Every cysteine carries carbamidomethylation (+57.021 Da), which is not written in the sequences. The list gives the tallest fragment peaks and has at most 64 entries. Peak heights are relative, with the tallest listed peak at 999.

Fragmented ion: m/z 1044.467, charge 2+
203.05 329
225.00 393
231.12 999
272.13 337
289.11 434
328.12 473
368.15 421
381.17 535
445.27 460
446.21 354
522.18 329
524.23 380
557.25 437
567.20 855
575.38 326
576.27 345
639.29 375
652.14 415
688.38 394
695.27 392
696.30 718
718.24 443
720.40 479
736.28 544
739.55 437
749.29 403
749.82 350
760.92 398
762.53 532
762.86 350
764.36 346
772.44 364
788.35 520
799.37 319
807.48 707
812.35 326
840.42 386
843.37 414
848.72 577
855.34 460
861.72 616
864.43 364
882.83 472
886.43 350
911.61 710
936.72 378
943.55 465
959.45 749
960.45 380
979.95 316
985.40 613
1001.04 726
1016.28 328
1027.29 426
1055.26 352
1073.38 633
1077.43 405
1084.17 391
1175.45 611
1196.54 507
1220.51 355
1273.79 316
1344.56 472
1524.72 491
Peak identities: y4 at 567.20; y5 at 696.30; y6 at 843.37; b2 at 231.12; b4 at 445.27; a2 at 203.05
Rank 1: TELTYTCFTQFEYQEK
Match probability: 0.90
Close rivals: -
PTMs: only the fixed ones; Molecular formula: C94H134N20O32S; Share of listed intensity explained: 13%; Bonds covered: 5 of 15; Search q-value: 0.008; Protein match: Uncharacterized protein (Tery_0837, Q117S4); Neutral mass: 2086.919 Da; Order taken from the database: T1-E2, L3-T4, Y5-Q10, Y13-K16

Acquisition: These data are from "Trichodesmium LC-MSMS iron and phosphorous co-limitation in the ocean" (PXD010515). Source species: Trichodesmium erythraeum IMS101. The peptides result from digestion with trypsin. Measurements were performed with Orbitrap Fusion as the instrument. Fragment tolerance: 0.5 m/z.